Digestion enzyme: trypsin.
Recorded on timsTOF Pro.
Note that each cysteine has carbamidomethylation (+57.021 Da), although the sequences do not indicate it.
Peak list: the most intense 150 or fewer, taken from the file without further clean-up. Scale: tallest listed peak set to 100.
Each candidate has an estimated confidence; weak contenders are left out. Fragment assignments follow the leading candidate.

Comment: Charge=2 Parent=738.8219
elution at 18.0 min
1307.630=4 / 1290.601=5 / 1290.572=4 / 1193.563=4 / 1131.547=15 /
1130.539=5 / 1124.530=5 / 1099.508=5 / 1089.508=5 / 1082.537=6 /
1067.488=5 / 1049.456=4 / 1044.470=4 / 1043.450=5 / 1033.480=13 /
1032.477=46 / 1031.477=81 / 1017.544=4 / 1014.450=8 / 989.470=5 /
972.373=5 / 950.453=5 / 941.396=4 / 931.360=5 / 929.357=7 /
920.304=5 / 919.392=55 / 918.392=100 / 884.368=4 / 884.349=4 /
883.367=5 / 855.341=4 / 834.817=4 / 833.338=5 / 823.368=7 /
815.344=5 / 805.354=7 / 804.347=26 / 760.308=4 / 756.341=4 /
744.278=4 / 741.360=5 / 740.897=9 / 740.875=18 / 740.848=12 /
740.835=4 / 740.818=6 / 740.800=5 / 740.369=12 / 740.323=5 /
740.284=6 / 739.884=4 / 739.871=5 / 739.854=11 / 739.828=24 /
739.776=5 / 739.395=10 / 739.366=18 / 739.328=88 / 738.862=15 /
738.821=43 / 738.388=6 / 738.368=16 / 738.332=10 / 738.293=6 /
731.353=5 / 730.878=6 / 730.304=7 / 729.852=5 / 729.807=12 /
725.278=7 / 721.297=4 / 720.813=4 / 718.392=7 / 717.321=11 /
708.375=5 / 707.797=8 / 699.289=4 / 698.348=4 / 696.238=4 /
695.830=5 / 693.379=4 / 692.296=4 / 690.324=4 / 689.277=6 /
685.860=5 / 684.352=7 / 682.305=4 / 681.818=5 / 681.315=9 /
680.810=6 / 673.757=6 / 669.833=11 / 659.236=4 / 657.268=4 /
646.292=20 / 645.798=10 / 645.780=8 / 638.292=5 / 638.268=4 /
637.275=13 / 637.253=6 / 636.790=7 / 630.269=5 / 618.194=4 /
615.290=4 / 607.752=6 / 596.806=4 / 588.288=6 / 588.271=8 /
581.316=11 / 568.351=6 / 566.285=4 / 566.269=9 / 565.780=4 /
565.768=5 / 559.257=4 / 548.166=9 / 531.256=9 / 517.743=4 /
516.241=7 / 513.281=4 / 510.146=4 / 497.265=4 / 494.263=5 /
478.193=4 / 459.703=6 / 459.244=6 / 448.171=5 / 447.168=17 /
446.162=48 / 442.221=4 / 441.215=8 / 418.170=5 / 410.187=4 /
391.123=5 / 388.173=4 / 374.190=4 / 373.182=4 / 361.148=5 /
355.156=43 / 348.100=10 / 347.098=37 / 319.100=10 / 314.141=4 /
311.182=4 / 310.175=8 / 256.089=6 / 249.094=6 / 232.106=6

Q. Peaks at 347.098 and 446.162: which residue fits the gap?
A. A residue mass of 99.068, that of valine (V), matches the observed gap of 99.064.

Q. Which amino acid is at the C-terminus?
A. Arginine (R).

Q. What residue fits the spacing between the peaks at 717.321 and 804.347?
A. The separation is 87.026, consistent with serine (S) at residue mass 87.032.

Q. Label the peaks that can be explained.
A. 918.392 y7+, 1031.477 y8+, 919.392 y7+ isotope, 446.162 b4+, 1032.477 y8+ isotope, 738.821 parent++, 347.098 b3+, 804.347 y6+, 447.168 b4+ isotope, 637.275 y10-NH3++, 1033.480 y8+ 2nd isotope, 729.807 parent-H2O++, 717.321 y5+, 348.100 b3+ isotope, 319.100 a3+, 645.798 y10++, 531.256 a5+, 681.315 y11++, 1014.450 y8-NH3+, 441.215 y3+, 730.304 parent-H2O++ isotope, 516.241 y8++, 636.790 y10-H2O++, 805.354 y6+ isotope, 588.288 y4+, 459.703 y7++, 681.818 y11++ isotope, 1290.601 y10+, 1130.539 y9+, 448.171 b4+ 2nd isotope, 418.170 a4+, 566.285 y9++ isotope, 442.221 y3+ isotope, 559.257 b5+, 565.780 y9++, 760.308 b7+

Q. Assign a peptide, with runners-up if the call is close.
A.
1. DACVINSEFHER | very strong, 99%

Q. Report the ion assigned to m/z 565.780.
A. m/z 565.780 is identified as y9++, representing the last 9 residues (VINSEFHER), charge 2+.

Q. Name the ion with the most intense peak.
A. The peak at m/z 918.392 is assigned to y7+, which represents the last 7 residues (NSEFHER), charge 1+.